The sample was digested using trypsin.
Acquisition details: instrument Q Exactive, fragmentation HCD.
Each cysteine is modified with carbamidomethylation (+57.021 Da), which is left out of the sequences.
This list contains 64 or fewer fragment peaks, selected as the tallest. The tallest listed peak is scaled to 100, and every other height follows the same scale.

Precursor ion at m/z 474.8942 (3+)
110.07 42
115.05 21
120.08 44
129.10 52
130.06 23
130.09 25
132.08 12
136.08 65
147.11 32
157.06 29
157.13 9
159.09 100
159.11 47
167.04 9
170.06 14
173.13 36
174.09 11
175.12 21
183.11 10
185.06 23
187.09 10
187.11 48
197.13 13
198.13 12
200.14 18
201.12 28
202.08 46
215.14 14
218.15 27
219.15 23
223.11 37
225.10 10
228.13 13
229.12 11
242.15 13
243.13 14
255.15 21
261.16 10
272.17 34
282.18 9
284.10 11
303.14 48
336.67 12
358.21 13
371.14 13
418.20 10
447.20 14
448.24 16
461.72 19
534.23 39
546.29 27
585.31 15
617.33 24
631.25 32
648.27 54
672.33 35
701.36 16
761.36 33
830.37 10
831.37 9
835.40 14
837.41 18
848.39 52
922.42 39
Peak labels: immonium H at 110.07; y1-H2O at 129.10; y1-NH3 at 130.09; immonium Y at 136.08; y1 at 147.11; immonium W at 159.09; a2 at 174.09; b2-NH3 at 185.06; y2-NH3 at 201.12; b2 at 202.08; y2 at 218.15; y6^2 at 336.67; b3-NH3 at 371.14; y7^2 at 418.20; y4 at 448.24; y8^2 at 461.72; y5 at 585.31; y6 at 672.33; y7 at 835.40; y8 at 922.42
Shortlist:
1) SNWISYSHTEAK (weak, 50%)
2) SNWLSYSHTEAK (weak, 50%)
The I/L forms fit the peaks equally well.
Measured neutral mass: 1421.661 Da